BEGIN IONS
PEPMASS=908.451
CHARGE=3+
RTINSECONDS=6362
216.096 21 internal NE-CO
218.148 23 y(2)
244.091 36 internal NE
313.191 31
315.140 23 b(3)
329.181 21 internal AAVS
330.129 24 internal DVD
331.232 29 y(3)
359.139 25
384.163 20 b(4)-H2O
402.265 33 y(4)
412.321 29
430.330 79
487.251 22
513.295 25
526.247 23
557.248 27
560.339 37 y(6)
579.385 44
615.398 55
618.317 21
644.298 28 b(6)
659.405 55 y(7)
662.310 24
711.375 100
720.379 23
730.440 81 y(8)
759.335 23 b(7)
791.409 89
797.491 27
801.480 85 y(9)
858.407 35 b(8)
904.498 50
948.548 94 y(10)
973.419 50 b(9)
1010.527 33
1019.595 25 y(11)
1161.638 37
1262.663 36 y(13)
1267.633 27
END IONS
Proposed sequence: AGWSLEDVDVFEINEAFAAVSAAIAK
Posterior probability: 99%
Calculated mass: 2722.3490 Da
Explained intensity: 50%
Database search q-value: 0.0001
Neutral mass: 2722.331 Da

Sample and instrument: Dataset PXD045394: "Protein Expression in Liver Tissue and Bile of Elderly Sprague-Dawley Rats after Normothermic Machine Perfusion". Organism(s): Rattus norvegicus. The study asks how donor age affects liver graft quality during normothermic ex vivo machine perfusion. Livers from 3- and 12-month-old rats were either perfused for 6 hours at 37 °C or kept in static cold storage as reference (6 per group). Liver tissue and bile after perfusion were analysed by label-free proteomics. Recorded for this sample: strain: Sprague-Dawley; material: liver tissue. Enzyme: trypsin. The mass spectrometer used for acquisition was impact II.